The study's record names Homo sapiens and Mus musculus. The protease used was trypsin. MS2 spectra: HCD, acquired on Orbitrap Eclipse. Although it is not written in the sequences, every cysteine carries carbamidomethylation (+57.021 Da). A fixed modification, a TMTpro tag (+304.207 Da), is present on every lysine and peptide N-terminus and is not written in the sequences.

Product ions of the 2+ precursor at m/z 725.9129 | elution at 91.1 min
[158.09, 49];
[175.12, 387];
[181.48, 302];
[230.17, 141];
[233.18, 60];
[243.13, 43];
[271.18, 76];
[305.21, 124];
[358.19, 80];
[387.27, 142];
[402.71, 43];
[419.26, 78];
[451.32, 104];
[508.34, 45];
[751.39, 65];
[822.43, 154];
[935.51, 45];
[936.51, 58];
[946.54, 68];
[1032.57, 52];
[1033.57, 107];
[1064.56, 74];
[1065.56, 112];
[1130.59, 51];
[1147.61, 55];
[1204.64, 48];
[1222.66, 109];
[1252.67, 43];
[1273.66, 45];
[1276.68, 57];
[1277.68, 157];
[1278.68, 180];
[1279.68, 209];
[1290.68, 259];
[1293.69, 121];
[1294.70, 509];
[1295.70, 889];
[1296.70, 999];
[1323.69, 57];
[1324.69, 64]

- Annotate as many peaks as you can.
  158.09	y1-17
175.12	y1
271.18	y2-17
305.21	whole tag
387.27	y3
419.26	b1
751.39	b5
822.43	b6
935.51	b7
1032.57	y10
1064.56	b8

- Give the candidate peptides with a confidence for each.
  NSGTSALEVLR
Estimated probability: 99%

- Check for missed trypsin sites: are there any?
  Zero missed sites.

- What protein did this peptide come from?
  Voltage-dependent R-type calcium channel subunit alpha-1E (Cacna1e, Q61290, Mus musculus), residues 402 to 412.

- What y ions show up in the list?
  y1, y3 and y10.